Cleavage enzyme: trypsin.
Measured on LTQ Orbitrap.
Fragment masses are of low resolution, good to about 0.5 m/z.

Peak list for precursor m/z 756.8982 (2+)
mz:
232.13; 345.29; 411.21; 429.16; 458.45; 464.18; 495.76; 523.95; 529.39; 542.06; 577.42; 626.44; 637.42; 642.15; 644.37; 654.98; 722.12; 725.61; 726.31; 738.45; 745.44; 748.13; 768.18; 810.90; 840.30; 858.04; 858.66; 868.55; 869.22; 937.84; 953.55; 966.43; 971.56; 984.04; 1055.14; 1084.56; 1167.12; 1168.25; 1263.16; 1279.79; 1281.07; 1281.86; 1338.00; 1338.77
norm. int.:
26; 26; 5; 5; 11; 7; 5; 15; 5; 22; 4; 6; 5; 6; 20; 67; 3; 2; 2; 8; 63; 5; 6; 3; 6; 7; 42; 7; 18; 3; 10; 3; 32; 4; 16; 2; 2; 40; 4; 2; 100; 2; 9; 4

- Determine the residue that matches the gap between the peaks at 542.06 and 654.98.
  Difference 112.92, in line with leucine or isoleucine (L/I) (residue mass 113.08).

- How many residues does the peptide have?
  A total of 14 residues.

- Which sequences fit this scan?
  1. (-17.03)-QDDSILLTDALLGR - almost certain, 99%

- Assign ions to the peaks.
  y2: 232.13
y3: 345.29
b4-H2O: 411.21
b4: 429.16
y4: 458.45
b5-H2O: 523.95
y5: 529.39
b5: 542.06
y11-H2O(2+): 577.42
y6: 644.37
b6: 654.98
y7: 745.44
b7: 768.18
y8-H2O: 840.30
y8: 858.66
b8: 869.22
y9-H2O: 953.55
b9-H2O: 966.43
y9: 971.56
b10: 1055.14
y10: 1084.56
b11: 1168.25

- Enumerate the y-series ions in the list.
  y2, y3, y4, y5, y6, y7, y8, y9 and y10.

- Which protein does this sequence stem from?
  Zinc finger CCCH domain-containing protein 19 (OsJ_30101, B9G4P9), residues 1185 to 1198.

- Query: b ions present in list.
  b4, b5, b6, b7, b8, b10 and b11.

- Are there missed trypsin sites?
  No missed cleavages.